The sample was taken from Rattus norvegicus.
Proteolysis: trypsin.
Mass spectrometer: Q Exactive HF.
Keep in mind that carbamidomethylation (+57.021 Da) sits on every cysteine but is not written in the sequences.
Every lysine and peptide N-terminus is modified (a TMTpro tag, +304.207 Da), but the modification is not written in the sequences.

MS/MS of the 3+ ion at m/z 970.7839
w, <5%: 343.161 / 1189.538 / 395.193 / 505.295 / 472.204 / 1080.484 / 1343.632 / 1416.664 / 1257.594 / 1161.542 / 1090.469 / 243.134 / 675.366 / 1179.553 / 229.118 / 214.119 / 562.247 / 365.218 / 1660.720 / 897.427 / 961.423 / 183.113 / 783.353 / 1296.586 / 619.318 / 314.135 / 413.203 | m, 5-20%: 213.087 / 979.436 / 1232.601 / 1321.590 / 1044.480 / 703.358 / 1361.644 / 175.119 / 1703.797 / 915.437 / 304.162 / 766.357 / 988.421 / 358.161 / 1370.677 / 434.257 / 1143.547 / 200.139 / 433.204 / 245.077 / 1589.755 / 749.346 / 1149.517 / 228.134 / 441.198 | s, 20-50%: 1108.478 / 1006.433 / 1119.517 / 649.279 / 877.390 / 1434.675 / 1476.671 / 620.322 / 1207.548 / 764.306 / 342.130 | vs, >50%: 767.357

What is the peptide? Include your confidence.
- EADM[Oxidation]PDEVNIDELLELDSEEER | 99%

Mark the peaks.
* 767.357 = b4
* 1108.478 = b7
* 1006.433 = y8
* 1119.517 = y9
* 649.279 = y5
* 877.390 = y7
* 1434.675 = b10
* 1476.671 = y12
* 620.322 = b3
* 1207.548 = b8
* 764.306 = y6
* 342.130 = internal PDE
* 213.087 = internal PD
* 979.436 = b6
* 1232.601 = y10
* 1321.590 = b9
* 1044.480 = b7-CH4SO
* 703.358 = b4-CH4SO
* 1361.644 = y11
* 175.119 = y1
* 1703.797 = y14
* 915.437 = b6-CH4SO
* 304.162 = y2
* 988.421 = y8-H2O
* 358.161 = internal IDE
* 1370.677 = b10-CH4SO
* 434.257 = b1
* 1143.547 = b8-CH4SO
* 200.139 = internal NI-CO
* 433.204 = y3
* 245.077 = internal DE
* 1589.755 = y13
* 749.346 = b4-H2O
* 228.134 = internal NI
* 441.198 = internal PDEV
* 343.161 = internal EVN
* 1189.538 = b8-H2O
* 505.295 = b2
* 472.204 = internal NIDE
* 1080.484 = a7
* 1343.632 = y11-H2O
* 1416.664 = b10-H2O
* 1257.594 = b9-CH4SO
* 1090.469 = b7-H2O
* 243.134 = internal EL
* 1179.553 = a8
* 229.118 = internal EV
* 214.119 = internal VN
* 562.247 = y4
* 1660.720 = b12-H2O
* 961.423 = b6-H2O